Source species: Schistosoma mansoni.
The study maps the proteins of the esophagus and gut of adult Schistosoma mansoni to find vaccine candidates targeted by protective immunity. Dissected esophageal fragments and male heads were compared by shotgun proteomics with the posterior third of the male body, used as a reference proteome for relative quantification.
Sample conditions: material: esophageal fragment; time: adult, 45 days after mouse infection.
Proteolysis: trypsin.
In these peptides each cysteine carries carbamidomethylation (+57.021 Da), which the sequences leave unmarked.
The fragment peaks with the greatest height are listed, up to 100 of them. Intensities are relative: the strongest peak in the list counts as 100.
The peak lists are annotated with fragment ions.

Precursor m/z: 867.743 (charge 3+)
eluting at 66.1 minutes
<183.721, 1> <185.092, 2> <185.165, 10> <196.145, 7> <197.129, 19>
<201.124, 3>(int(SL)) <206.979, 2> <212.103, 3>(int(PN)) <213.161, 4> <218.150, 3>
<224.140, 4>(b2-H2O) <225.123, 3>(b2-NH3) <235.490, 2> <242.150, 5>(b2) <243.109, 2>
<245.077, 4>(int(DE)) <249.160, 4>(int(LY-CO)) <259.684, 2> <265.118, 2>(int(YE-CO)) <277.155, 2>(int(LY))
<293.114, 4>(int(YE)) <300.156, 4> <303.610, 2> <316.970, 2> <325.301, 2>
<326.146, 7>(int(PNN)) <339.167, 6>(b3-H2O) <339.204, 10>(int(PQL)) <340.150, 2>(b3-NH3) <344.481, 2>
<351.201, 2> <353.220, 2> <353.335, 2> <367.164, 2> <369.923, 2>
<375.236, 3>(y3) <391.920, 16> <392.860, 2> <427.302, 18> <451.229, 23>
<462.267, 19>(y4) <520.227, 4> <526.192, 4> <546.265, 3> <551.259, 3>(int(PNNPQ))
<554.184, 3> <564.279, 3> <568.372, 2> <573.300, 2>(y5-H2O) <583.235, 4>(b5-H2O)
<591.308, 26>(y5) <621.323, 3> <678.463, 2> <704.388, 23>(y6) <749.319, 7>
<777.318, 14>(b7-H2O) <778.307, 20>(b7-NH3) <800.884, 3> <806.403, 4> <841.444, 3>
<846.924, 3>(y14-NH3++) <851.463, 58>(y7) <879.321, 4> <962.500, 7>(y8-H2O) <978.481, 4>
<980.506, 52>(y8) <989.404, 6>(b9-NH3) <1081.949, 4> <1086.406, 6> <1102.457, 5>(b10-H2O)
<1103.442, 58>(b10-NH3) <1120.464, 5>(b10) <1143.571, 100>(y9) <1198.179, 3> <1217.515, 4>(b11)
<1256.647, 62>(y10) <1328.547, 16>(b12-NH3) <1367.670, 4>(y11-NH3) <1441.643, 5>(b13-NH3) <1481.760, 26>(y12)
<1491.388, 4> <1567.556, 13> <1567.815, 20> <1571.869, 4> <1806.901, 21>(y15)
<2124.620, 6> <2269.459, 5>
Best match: QLDEDGHPNNPQLYEFLESSLR (prob. 99%)
Modifications: none
Explained intensity: 71%
Bonds covered: 12 of 21
Taxon: Schistosoma mansoni
Residues the ladder does not order: Q1-L2, D3-H7, P8-N10, S20-R22